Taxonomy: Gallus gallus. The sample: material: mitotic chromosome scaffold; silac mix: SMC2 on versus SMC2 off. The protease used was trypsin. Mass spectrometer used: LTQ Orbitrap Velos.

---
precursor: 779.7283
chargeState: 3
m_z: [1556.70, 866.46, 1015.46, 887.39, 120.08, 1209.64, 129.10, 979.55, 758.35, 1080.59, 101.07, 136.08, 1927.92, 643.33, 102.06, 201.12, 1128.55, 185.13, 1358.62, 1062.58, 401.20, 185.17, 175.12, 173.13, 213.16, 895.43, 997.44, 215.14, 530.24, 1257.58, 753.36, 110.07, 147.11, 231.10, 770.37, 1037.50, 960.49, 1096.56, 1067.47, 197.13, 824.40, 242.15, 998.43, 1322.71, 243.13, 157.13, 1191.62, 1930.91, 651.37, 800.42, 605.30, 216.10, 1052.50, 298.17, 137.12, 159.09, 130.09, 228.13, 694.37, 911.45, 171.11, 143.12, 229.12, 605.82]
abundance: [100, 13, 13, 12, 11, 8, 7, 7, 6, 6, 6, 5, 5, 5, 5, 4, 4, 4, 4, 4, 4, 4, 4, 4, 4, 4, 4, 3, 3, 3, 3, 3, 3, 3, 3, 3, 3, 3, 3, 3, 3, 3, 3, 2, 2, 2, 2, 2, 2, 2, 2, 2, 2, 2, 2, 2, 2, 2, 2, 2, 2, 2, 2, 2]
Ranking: {"IR[+10.0083]ELESQITELQEDLESER[+10.0083]": "99%"}
Mods: a heavy SILAC label on R2 and a heavy SILAC label on R19
Elemental formula: C84[13C]12H161N19[15N]8O39
Theoretical neutral mass: 2336.1610 Da
Bonds covered: 12 of 18
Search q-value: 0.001
Protein: Myosin-9 (MYH9, P14105)
Neutral mass: 2336.163 Da
Peak annotations: 185.13 [y1], 401.20 [y3], 530.24 [y4], 643.33 [y5], 758.35 [y6], 887.39 [y7], 1015.46 [y8], 1128.55 [y9], 1257.58 [y10], 1358.62 [y11], 651.37 [b5], 866.46 [b7], 979.55 [b8], 1080.59 [b9], 1209.64 [b10], 1322.71 [b11], 997.44 [y8-H2O], 998.43 [y8-NH3], 1062.58 [b9-H2O], 1191.62 [b10-H2O], 960.49 [b16-NH3++], 101.07 [imm(Q)], 102.06 [imm(E)]